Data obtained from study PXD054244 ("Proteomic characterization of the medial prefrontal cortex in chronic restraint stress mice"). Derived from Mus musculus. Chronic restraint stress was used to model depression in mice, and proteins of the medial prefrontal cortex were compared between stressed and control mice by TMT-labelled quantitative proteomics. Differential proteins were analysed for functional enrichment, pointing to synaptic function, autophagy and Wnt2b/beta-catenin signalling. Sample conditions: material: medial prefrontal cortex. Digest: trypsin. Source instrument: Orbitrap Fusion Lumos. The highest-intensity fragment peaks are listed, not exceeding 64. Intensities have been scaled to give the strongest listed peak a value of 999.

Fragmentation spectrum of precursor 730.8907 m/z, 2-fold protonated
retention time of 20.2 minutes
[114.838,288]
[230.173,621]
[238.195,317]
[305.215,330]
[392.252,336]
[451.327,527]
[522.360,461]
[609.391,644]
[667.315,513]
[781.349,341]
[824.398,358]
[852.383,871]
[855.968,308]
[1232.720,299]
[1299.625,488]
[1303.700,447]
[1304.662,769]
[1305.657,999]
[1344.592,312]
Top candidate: (tmtpro)-SC(cam)DNASAK(tmtpro)
Chance of being right: 0.99
Alternative assignments: none found
Modified residues: a TMTpro tag on the N-terminus, carbamidomethylation on C2 and a TMTpro tag on K8
Intensity explained: 47%
Bond coverage: 6 of 7
Neutral mass: 1459.767 Da
Stretches of unproven order: C2-D3
Assignments:
305.215  tag ion
392.252  b1
451.327  y1
522.360  y2
609.391  y3
667.315  b3
781.349  b4
824.398  a5
852.383  b5